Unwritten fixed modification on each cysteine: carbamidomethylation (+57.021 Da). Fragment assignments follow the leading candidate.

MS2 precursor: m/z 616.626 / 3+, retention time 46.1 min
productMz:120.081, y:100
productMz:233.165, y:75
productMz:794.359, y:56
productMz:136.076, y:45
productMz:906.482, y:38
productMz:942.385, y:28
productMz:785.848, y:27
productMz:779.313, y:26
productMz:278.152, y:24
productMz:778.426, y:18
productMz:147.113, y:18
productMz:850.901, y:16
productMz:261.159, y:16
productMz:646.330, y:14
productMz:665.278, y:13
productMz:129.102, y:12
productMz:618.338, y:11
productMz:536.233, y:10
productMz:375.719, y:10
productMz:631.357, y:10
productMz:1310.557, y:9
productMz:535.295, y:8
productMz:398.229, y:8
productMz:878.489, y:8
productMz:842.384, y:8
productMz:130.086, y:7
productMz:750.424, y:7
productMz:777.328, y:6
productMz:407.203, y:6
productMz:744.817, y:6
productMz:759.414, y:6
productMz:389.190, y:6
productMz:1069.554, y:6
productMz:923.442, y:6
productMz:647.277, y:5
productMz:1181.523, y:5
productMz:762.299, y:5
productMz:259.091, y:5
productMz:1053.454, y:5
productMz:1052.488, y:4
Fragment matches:
y1 +K: 147.113
y2 +M: 278.152
y3 +E: 407.203
y4 +E: 536.233
y5 +E: 665.278
y6 +N: 779.313
y7 +Y: 942.385
y11++: 744.817
y12++ +V: 794.359
y13++ +I: 850.901
b2 +FI: 261.159
b5 +VRD: 631.357
b6 +F: 778.426
b7 +Q: 906.482
b8 +Y: 1069.554
b12++: 785.848
y1-H2O: 129.102
y1-NH3: 130.086
y3-H2O: 389.190
y5-H2O: 647.277
y6-NH3: 762.299
b13-H2O++: 842.384
a2: 233.165
a6: 750.424
a7: 878.489
internal-EE: 259.091
imm. F: 120.081
imm. Y: 136.076
Best hit: FIVRDFQYNEEEMK, 99%
Explained intensity: 87%
Cleavages seen: 12 of 13
Order not shown by the fragments: R4-D5

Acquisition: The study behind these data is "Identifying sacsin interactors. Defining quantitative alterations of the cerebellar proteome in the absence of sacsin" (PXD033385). Species listed for the study: Homo sapiens and Mus musculus. Experimental condition: strain: C57BL/6; material: cerebellum; genotype: Sacs knockout; extract: whole tissue lysate (8 M urea); method: Orbitrap Exploris 480. Protease used: trypsin. How were the ions fragmented? By HCD.